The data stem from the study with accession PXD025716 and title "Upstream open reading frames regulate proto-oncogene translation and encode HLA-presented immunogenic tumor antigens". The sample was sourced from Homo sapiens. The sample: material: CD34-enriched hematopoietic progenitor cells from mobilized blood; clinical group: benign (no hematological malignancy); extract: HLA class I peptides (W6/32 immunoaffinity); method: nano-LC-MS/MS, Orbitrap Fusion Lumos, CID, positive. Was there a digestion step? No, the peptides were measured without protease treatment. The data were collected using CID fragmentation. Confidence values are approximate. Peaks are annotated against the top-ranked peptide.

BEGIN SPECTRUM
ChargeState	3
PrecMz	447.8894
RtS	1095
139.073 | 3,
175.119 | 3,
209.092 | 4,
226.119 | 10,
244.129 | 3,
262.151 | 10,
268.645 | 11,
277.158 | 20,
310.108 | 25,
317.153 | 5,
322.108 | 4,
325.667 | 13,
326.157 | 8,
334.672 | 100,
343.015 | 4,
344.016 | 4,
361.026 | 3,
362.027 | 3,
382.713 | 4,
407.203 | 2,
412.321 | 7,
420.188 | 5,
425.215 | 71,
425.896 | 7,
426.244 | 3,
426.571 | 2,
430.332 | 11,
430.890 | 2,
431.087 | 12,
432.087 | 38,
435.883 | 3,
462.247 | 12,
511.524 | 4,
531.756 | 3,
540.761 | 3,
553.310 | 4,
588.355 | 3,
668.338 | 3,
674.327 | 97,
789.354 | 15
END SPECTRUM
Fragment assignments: y(5)++ (334.672) | b(6) (674.327) | y(3) (425.215) | y(4)++ (277.158) | b(7) (789.354) | y(5)-H2O++ (325.667) | b(4) (462.247) | y(4)-NH3++ (268.645) | y(2) (262.151) | y(5)-NH3++ (326.157) | y(4) (553.310) | y(5) (668.338) | y(1) (175.119) | int(DK) (244.129) | b(9)-H2O++ (531.756) | b(9)++ (540.761) | y(3)-H2O (407.203)
What it could be:
  ARFSPDDKYSR | 0.99
Intensity explained: 69%; Cleavages seen: 6 of 10; Organism: Homo sapiens; Measured neutral mass: 1340.646 Da; Residues the ladder does not order: A1-S4, P5-D6